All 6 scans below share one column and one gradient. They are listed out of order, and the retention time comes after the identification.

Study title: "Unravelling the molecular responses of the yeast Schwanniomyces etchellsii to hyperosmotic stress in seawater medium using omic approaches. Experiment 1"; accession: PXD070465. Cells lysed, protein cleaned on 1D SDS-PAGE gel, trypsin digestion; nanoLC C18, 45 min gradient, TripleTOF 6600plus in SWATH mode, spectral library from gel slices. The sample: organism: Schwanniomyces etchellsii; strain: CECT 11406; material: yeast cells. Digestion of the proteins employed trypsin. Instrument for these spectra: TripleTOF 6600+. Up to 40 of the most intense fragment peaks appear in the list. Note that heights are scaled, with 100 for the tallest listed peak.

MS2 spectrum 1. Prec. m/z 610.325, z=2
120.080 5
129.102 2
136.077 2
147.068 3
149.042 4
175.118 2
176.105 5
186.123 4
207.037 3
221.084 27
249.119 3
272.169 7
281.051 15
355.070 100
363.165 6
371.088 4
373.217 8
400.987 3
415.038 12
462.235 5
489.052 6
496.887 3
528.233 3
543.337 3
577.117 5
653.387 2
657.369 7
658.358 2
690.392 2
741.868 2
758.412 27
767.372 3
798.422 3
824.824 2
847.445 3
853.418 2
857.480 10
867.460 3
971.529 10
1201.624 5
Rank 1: FTNVTNGITPR
Posterior probability: 99%
Matched peaks: 120.080: imm(F), 175.118: y1, 249.119: b2, 272.169: y2, 363.165: b3, 373.217: y3, 462.235: b4, 657.369: y6, 758.412: y7, 847.445: b8, 857.480: y8, 971.529: y9
RT (min): 14.6

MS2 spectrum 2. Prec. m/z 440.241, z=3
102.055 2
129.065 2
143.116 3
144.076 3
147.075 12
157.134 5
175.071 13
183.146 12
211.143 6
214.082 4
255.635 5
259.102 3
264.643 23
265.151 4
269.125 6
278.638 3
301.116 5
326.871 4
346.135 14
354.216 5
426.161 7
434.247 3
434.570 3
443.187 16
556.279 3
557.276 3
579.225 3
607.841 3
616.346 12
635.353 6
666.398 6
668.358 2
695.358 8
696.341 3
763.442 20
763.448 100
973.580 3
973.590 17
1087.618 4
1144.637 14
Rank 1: SSGNPIPSLYRK
Posterior probability: 99%
Matched peaks: 147.075: a2, 175.071: b2, 211.143: int PI, 214.082: b3-H2O, 259.102: int SGN, 269.125: int GNP, 346.135: b4, 426.161: b5-NH3, 434.247: precursor-H2O+++, 434.570: precursor-NH3+++, 443.187: b5, 556.279: b6, 607.841: y11-NH3++, 616.346: y11++, 666.398: y5, 763.448: y6, 973.580: y8, 1087.618: y9, 1144.637: y10
RT (min): 14.6

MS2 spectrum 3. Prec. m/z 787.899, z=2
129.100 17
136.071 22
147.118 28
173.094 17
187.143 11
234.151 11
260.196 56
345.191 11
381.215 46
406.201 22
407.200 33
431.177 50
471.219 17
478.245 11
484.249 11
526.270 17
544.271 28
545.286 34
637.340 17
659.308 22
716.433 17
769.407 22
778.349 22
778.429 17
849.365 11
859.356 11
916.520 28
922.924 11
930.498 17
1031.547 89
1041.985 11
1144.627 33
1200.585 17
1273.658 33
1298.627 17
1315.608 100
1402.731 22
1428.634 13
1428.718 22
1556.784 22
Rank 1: TAEEIDEANKVDIK
Posterior probability: 99%
Matched peaks: 173.094: b2, 260.196: y2, 431.177: b4, 544.271: b5, 637.340: y11++, 716.433: y6, 859.356: b8, 916.520: y8, 1031.547: y9, 1144.627: y10, 1200.585: b11, 1273.658: y11, 1315.608: b12, 1402.731: y12, 1428.718: b13
RT (min): 12.6

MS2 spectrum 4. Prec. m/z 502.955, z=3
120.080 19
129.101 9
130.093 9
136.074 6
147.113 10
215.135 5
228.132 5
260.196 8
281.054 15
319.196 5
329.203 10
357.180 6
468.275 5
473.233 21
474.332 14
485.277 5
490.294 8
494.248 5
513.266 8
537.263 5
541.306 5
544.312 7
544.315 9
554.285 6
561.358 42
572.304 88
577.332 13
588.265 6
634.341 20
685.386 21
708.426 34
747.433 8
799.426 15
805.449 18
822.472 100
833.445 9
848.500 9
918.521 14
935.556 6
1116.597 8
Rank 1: SKQEVINFSTLIK
Posterior probability: 99%
Matched peaks: 120.080: imm(F), 129.101: y1-H2O, 147.113: y1, 228.132: int IN, 260.196: y2, 468.275: y8++, 473.233: b4, 474.332: y4, 554.285: b5-H2O, 561.358: y5, 572.304: b5, 685.386: b6, 708.426: y6, 799.426: b7, 805.449: y7-NH3, 822.472: y7, 918.521: y8-NH3, 935.556: y8
RT (min): 24.6

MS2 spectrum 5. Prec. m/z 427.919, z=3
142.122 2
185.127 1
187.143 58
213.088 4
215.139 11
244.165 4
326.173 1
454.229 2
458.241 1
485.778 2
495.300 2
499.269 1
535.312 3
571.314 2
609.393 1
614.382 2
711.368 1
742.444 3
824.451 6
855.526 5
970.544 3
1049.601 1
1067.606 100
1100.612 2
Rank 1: TIPDIQKELPK
Posterior probability: 99%
Matched peaks: 187.143: a2, 213.088: int PD, 215.139: b2, 244.165: y2, 454.229: int PDIQ, 485.778: y8++, 614.382: y5, 711.368: int PDIQKE, 742.444: y6, 855.526: y7, 970.544: y8, 1049.601: y9-H2O, 1067.606: y9
RT (min): 18.1

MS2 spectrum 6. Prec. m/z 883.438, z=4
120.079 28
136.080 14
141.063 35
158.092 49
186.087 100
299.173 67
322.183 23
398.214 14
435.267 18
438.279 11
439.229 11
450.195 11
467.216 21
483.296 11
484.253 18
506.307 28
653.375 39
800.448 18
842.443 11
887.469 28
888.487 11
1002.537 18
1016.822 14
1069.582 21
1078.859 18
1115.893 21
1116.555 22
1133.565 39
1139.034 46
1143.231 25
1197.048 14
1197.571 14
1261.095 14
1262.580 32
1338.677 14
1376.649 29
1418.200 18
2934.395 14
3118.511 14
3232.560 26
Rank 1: NALNALVDTVKDPEAQAKFENEMDSFFALFR
Posterior probability: 99%
Matched peaks: 120.079: imm(F), 158.092: a2, 186.087: b2, 299.173: b3, 322.183: y2, 435.267: y3, 467.216: b5-NH3, 484.253: b5, 506.307: y4, 653.375: y5, 800.448: y6, 887.469: y7, 1115.893: y29+++, 1133.565: y9, 1139.034: y19++, 1262.580: y10, 1376.649: y11, 2934.395: y25, 3118.511: y27, 3232.560: y28
RT (min): 46.3